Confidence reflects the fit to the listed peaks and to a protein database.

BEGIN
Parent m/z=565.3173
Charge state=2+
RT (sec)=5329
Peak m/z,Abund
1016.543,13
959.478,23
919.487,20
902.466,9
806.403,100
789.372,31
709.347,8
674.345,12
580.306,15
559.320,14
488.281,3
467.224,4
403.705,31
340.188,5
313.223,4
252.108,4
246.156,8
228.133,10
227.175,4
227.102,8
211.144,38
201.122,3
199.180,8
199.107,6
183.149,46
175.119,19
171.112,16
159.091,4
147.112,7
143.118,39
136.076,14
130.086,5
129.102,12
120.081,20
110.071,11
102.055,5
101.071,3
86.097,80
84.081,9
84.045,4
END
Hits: {"IPLPELYER": "99%"}
Modified residues: none | Molecular formula: C53H84N12O15 | Precursor error: +1.9 ppm | Cleavages seen: 7 of 8 | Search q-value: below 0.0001
Identified fragments: y1 175.119, y3 467.224, y4 580.306, y5 709.347, y6 806.403, y6²⁺ 403.705, y7 919.487, y8 1016.543, b2 211.144, y6-NH3 789.372, y7-NH3 902.466, a2 183.149, int PE-CO 199.107, int PE 227.102, int LPE 340.188, imm(E-H2O) 84.045, imm(L/I) 86.097, imm(E) 102.055, imm(Y) 136.076

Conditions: Organism: Mytilus edulis. The proteins were cleaved with trypsin. The peptides were measured on Q Exactive.